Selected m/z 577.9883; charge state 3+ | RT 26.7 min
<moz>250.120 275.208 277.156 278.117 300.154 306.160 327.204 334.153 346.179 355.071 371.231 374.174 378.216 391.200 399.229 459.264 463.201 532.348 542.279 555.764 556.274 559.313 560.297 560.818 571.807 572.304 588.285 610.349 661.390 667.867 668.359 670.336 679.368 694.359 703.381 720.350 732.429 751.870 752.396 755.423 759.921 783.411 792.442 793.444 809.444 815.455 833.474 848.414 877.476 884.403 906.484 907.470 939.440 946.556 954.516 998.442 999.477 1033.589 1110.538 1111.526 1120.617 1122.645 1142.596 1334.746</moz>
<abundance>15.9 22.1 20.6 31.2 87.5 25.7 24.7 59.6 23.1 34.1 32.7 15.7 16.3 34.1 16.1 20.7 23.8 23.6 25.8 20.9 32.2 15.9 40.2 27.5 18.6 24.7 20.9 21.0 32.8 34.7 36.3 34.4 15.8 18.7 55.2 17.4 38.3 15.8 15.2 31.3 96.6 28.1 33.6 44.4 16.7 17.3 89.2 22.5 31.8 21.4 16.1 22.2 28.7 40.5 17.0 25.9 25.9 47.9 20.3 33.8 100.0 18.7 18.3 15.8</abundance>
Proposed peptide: NVLADVSSLTAESAVKK - 99%
Chemical formula: C74H130N20O27 | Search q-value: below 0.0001 | Protein: Kinetoplast-associated protein (MXAN_2297, Q1DA05) | Order not shown by the fragments: S13-V15
What each peak is: 275.208 y2; 532.348 y5; 661.390 y6; 732.429 y7; 833.474 y8; 946.556 y9; 1033.589 y10; 1120.617 y11; 560.818 y11^2; 610.349 y12^2; 667.867 y13^2; 703.381 y14^2; 759.921 y15^2; 809.444 y16^2; 327.204 b3; 815.455 y8-18; 572.304 prec-17^3; 300.154 internal LAD

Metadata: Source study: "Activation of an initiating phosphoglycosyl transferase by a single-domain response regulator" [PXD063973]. The sample was obtained from Myxococcus xanthus DK 1622. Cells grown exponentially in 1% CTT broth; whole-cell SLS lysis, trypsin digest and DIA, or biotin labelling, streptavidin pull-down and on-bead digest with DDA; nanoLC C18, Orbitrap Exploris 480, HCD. The sample: strain: DK1622 background; material: cells. Protease used: trypsin. Mass spectrometer: Orbitrap Exploris 480. Fragmentation method: HCD.